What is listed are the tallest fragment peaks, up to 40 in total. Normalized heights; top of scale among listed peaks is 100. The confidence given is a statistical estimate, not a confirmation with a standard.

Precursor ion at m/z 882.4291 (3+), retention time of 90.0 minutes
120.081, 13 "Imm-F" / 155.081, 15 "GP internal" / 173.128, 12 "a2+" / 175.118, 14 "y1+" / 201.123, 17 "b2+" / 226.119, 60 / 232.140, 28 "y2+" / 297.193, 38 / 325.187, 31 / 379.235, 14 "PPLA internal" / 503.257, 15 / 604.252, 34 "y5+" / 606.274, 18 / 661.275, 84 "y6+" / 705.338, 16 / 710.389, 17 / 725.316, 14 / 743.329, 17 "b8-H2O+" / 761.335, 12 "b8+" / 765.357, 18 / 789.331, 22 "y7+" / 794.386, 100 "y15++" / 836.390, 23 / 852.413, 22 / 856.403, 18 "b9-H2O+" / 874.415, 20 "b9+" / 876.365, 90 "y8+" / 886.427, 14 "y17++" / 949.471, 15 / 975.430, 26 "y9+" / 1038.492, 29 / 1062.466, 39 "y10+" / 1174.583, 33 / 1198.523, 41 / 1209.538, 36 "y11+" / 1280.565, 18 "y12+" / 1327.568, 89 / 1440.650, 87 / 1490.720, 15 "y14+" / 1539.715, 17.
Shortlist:
1. SLASEDSALPSPPLAFSVSQGPC(cam)DGR: 90%
Mods: carbamidomethylation on C23
Precursor mass error: +8.1 ppm
Intensity explained: 53%
Bond coverage: 15 of 25
Source protein: Vacuolar proton translocating ATPase subunit, putative (TGME49_290720, S8F3H5)
Organism: Toxoplasma gondii
Order not shown by the fragments: S1-L2, A3-A8, P10-S11, P13-L14, P22-D24

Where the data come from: organism=Toxoplasma gondii ME49. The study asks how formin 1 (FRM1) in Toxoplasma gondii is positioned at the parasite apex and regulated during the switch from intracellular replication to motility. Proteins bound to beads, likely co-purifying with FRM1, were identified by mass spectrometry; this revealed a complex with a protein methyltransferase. Experimental condition: strain: ME49; extract: in-gel tryptic digest. Enzyme: trypsin. Tandem mass spectra were obtained on Orbitrap Eclipse.